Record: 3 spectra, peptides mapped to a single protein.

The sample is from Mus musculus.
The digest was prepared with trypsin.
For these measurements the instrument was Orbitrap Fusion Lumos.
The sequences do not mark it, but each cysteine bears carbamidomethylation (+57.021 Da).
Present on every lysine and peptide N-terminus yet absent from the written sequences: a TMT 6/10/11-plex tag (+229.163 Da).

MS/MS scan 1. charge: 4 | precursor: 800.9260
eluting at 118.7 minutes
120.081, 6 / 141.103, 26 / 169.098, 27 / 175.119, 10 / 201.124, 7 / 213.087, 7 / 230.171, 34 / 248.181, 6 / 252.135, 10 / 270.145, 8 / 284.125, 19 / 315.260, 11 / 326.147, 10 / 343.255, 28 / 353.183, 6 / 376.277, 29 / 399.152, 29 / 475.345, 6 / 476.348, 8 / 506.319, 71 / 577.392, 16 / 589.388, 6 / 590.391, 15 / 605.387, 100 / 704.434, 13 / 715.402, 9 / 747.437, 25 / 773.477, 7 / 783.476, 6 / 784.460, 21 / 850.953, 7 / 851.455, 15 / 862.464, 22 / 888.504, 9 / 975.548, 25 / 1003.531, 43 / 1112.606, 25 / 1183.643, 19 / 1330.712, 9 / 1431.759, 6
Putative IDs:
1. IYVPADDLTDPAPATTFAHLDATTVLSR	0.99
Labelled peaks: 175.119 -> y1, 747.437 -> y7, 862.464 -> y8, 975.548 -> y9, 1112.606 -> y10, 1183.643 -> y11, 1330.712 -> y12, 1431.759 -> y13, 850.953 -> y16^2, 343.255 -> b1, 506.319 -> b2, 605.387 -> b3, 773.477 -> b5, 888.504 -> b6, 1003.531 -> b7, 315.260 -> a1, 577.392 -> a3, 141.103 -> internal-PA-CO, 169.098 -> internal-PA, 201.124 -> internal-TV, 213.087 -> internal-DP, 252.135 -> internal-PAT-H2O, 270.145 -> internal-PAT, 284.125 -> internal-PAD, 399.152 -> internal-PADD, 120.081 -> imm. F, 230.171 -> tag ion, 851.455 -> y16^2+i

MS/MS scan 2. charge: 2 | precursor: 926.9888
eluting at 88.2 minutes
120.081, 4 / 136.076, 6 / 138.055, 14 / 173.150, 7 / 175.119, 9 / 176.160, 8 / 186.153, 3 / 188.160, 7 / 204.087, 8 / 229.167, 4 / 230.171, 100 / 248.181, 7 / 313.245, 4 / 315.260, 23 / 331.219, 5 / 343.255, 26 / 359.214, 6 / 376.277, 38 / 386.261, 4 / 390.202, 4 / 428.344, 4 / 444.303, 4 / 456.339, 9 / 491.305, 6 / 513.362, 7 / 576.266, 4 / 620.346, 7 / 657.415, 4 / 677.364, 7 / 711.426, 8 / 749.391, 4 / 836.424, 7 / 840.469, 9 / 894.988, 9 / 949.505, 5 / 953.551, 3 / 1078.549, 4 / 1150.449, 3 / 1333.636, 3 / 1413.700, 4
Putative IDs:
1. ILGM[+15.9949]DELSEEDK	0.99
Labelled peaks: 376.277 -> y1, 491.305 -> y2, 620.346 -> y3, 749.391 -> y4, 836.424 -> y5, 949.505 -> y6, 1078.549 -> y7, 343.255 -> b1, 456.339 -> b2, 513.362 -> b3, 1333.636 -> y10-CH4SO, 711.426 -> b5-CH4SO, 840.469 -> b6-CH4SO, 953.551 -> b7-CH4SO, 1413.700 -> b11-CH4SO, 315.260 -> a1, 428.344 -> a2, 894.988 -> prec-CH4SO^2, 230.171 -> tag ion

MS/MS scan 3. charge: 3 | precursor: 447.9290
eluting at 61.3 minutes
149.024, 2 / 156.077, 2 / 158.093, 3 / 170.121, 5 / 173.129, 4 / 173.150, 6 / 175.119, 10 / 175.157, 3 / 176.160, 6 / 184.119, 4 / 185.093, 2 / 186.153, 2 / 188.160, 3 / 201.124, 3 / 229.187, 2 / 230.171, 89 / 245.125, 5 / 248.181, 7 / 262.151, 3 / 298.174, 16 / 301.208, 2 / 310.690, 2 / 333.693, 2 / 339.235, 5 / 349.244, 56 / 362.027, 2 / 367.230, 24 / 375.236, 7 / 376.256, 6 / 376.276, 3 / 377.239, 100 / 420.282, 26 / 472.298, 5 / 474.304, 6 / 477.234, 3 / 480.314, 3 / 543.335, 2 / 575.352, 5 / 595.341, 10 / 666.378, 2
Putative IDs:
1. HLDATTVLSR	0.99
Labelled peaks: 175.119 -> y1, 262.151 -> y2, 375.236 -> y3, 474.304 -> y4, 575.352 -> y5, 367.230 -> b1, 184.119 -> b1^2, 480.314 -> b2, 595.341 -> b3, 298.174 -> b3^2, 666.378 -> b4, 333.693 -> b4^2, 158.093 -> y1-NH3, 245.125 -> y2-NH3, 339.235 -> a1, 230.171 -> tag ion

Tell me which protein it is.
ATP synthase F(1) complex catalytic subunit beta, mitochondrial (Atp5f1b, P56480).

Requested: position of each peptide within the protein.
IYVPADDLTDPAPATTFAHLDATTVLSR (360-387), HLDATTVLSR (378-387), ILGMDELSEEDK (440-451).

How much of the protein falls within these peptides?
40 of 529 residues (8%).